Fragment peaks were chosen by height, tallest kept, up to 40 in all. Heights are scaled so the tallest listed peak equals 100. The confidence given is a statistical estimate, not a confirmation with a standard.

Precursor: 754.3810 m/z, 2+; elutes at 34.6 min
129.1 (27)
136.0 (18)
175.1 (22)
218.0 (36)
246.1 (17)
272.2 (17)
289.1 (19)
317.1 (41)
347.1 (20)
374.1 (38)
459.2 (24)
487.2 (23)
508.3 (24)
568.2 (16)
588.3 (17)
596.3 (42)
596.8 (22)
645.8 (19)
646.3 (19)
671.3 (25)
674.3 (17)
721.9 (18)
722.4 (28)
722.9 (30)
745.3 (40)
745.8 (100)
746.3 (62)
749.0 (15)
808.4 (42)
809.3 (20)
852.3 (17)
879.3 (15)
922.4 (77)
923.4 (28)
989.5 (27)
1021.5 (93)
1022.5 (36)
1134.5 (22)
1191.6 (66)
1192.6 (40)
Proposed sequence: C(cam)GVGIVNHYYVAR, 0.99
PTMs: carbamidomethylation on C1
Molecular formula: C67H102N20O18S
Precursor mass error: +4.8 ppm
Share of listed intensity explained: 76%
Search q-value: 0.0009
Residues the ladder does not order: Y10-V11
Identified fragments: {"Y immonium": 136.0, "y1": 175.1, "b2": 218.0, "y2": 246.1, "a3": 289.1, "b3": 317.1, "b4": 374.1, "a5": 459.2, "b5": 487.2, "y4": 508.3, "b6-H2O": 568.2, "y10^2": 596.3, "y11^2": 646.3, "y5": 671.3, "y12^2": 674.3, "p-H2O^2": 745.8, "p-NH3^2": 746.3, "y6": 808.4, "y6 isotope": 809.3, "y7": 922.4, "y7 isotope": 923.4, "y8": 1021.5, "y8 isotope": 1022.5, "y9": 1134.5, "y10": 1191.6, "y10 isotope": 1192.6}

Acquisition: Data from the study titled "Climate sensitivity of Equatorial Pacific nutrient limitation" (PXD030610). Conditions of this sample: organism: marine plankton community; material: filtered near-surface seawater particles. Enzymatic digestion was performed using trypsin. Note that the data were acquired on Orbitrap Fusion with HCD fragmentation. The fragment scans are low resolution (about ±0.5 m/z).